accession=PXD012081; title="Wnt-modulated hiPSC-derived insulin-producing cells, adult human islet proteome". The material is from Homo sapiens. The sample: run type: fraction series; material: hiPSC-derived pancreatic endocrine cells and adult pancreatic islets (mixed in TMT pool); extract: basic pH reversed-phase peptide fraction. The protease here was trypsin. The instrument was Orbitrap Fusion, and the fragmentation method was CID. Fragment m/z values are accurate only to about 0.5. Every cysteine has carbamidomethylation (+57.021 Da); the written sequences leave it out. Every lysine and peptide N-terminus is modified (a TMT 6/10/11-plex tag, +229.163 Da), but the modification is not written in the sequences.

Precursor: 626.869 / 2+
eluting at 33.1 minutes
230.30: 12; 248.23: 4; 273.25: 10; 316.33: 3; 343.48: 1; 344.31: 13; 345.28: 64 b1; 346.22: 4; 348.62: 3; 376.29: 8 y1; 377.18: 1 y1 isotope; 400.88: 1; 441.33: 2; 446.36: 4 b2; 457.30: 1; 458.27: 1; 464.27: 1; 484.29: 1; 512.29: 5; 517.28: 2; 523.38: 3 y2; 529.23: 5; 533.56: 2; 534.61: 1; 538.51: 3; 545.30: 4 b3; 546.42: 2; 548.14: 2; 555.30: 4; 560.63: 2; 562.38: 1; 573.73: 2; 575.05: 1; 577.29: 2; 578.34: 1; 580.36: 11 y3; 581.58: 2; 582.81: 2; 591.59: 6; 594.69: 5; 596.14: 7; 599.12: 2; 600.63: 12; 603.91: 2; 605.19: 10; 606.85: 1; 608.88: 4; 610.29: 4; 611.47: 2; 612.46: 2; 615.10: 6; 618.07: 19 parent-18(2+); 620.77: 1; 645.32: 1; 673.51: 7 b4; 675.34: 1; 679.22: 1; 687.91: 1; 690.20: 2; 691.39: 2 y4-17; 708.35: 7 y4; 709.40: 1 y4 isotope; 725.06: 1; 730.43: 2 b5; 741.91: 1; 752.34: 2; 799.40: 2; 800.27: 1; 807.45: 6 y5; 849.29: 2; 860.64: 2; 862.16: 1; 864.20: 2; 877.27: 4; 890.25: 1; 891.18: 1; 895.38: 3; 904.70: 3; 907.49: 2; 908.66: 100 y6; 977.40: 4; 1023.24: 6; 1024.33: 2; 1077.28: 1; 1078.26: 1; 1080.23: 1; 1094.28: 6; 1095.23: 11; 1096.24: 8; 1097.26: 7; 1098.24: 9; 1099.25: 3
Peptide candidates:
  N(+0.98)TVQGFK (0.99)
Chemical formula: C51[13C]8H95N11[15N]2O16 | Explained intensity: 49% | Bonds covered: 6 of 6 | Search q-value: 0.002 | Source protein: Heat shock 70 kDa protein 4 (HSPA4, P34932)